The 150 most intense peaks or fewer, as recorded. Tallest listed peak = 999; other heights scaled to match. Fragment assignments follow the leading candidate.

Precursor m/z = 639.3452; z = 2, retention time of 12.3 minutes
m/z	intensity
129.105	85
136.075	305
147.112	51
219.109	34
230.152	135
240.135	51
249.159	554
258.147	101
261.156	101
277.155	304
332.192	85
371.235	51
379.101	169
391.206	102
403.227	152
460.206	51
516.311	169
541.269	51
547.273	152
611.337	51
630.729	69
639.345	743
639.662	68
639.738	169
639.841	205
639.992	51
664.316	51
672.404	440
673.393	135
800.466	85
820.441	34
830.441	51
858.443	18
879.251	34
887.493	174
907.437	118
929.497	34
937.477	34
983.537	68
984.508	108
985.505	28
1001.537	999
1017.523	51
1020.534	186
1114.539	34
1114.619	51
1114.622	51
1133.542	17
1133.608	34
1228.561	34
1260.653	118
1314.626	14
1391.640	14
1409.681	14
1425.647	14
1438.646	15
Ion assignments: 147.112 is y1, 261.156 is y2, 332.192 is y3, 403.227 is y4, 516.311 is y5, 672.404 is y7, 800.466 is y8, 887.493 is y9, 1001.537 is y10, 1114.622 is y11, 277.155 is b2, 1017.523 is b10, 983.537 is y10-H2O, 984.508 is y10-NH3, 858.443 is b8-NH3, 1114.539 is b11-NH3, 249.159 is a2, 639.345 is prec++, 136.075 is immonium Y, 639.841 is prec++ 13C, 985.505 is y10-NH3 13C
Peptide candidates:
* YLNSQGVIAANK - firm
PTMs: none | Calculated monoisotopic mass: 1276.6776 Da | Precursor mass error: -1.3 ppm | Share of listed intensity explained: 66% | Backbone bonds with an ion: 10 of 11 | Residues the ladder does not order: G6-V7

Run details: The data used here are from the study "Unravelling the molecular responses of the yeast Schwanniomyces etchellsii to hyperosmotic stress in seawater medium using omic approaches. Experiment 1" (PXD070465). Sample details: organism: Schwanniomyces etchellsii; strain: CECT 11406; material: yeast cells. Protein cleavage by trypsin. Which instrument? TripleTOF 6600+.